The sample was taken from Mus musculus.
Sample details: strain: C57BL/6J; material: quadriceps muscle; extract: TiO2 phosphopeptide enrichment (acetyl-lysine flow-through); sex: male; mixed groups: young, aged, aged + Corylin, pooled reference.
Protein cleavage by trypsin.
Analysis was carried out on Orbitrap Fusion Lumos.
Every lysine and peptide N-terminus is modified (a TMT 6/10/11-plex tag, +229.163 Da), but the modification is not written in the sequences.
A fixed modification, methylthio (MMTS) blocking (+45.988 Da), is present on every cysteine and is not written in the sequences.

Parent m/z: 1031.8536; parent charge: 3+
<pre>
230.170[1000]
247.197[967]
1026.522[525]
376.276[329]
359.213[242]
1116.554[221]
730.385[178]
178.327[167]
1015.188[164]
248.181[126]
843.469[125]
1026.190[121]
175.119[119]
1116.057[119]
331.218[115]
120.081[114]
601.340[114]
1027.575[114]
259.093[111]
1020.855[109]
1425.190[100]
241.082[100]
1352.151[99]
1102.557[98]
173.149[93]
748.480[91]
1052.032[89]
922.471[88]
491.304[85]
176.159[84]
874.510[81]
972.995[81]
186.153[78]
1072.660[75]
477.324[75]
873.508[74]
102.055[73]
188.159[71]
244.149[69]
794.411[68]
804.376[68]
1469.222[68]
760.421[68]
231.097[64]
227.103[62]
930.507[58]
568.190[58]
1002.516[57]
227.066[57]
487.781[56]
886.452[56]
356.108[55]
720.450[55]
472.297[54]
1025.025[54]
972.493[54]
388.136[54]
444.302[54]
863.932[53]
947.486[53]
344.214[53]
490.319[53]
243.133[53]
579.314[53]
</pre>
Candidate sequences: {"ELEEISERLEEAGGATSAQ(deam)IEMNK": "moderate, 75%", "ELEEISERLEEAGGATSAQIEMN(deam)K": "very weak, 10%"}
Positional isomers that this scan does not fully resolve.
Interpreted peaks, taking the likeliest candidate: E immonium at 102.06 | whole tag at 230.17 | a1+ at 331.22 | b1+ at 359.21 | y1+ at 376.28 | a2+ at 444.30 | b2+ at 472.30 | y2+ at 490.32 | b3+ at 601.34 | b4+ at 730.39 | b5+ at 843.47 | b14++ at 886.45 | b6+ at 930.51 | b16++ at 972.49 | b16++ 13C at 973.00 | precursor-NH3+++ at 1026.19 | b19++ at 1116.06 | b19++ 13C at 1116.55